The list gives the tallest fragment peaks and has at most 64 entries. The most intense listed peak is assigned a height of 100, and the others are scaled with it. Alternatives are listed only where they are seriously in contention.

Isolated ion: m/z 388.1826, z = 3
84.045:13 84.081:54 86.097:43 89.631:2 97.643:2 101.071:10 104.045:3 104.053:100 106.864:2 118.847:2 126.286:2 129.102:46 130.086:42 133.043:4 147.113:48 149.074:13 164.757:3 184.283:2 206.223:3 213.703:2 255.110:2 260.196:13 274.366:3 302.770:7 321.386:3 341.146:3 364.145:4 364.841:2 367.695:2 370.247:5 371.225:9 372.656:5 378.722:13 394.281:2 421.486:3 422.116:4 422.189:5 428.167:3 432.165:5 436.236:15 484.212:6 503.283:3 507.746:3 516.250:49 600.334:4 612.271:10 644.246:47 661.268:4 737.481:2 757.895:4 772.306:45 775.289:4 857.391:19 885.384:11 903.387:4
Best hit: MC[+57.0215]DRPDQLK (prob. 0.99)
Modifications: carbamidomethylation on C2
Formula: C46H79N15O16S2
Calculated monoisotopic mass: 1161.5271 Da
Explained intensity: 68%
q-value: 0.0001
Protein: Isoform Indirect flight muscle of Myosin light chain alkali (Mlc1, P06742-2)
Location: 147-155
Protein's organism: Drosophila melanogaster
Observed mass: 1161.526 Da
Identified fragments: 84.045: immonium Q-NH3 | 84.081: immonium K-NH3 | 86.097: immonium L/I | 101.071: immonium Q | 104.053: immonium M | 129.102: y(1)-H2O | 130.086: y(1)-NH3 | 133.043: immonium C(cam) | 147.113: y(1) | 260.196: y(2) | 341.146: internal PDQ | 370.247: y(3)-H2O | 371.225: y(3)-NH3 | 378.722: y(6)^2 | 432.165: internal C[+57.0215]DR | 436.236: y(7)^2 | 484.212: internal DRPD | 503.283: y(4) | 516.250: y(8)^2 | 600.334: y(5) | 775.289: b(6)

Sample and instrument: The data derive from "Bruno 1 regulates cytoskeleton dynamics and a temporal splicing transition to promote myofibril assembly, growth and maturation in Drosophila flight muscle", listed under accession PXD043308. Sampled organism(s): Drosophila melanogaster. Sample conditions: material: flight muscle. Proteins were digested with trypsin. Tandem mass spectra were obtained on Q Exactive HF by means of HCD fragmentation.